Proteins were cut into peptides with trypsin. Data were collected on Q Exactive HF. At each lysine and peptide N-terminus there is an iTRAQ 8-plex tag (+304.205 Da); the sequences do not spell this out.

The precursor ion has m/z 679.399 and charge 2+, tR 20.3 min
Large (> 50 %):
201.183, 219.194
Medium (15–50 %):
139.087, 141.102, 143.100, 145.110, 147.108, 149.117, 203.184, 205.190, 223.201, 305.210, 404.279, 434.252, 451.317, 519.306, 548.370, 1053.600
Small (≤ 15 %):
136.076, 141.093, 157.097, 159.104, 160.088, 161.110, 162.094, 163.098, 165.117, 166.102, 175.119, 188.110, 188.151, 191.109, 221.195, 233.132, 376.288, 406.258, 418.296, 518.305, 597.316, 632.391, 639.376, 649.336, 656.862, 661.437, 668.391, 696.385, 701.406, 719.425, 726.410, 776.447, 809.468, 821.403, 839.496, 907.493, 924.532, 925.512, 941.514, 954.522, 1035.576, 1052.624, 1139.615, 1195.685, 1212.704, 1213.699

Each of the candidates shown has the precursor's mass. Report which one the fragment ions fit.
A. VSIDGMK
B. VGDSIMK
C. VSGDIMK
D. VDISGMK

VDISGMK, labeled D. Ion types: b and y; matched: 8 for A, 5 for B, 6 for C and 11 for D.

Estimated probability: 0.99
Annotation: 451.317 = y1 | 639.376 = y3 | 726.410 = y4 | 839.496 = y5 | 954.522 = y6 | 404.279 = b1 | 519.306 = b2 | 632.391 = b3 | 719.425 = b4 | 776.447 = b5 | 907.493 = b6 | 701.406 = b4-H2O | 376.288 = a1 | 305.210 = whole tag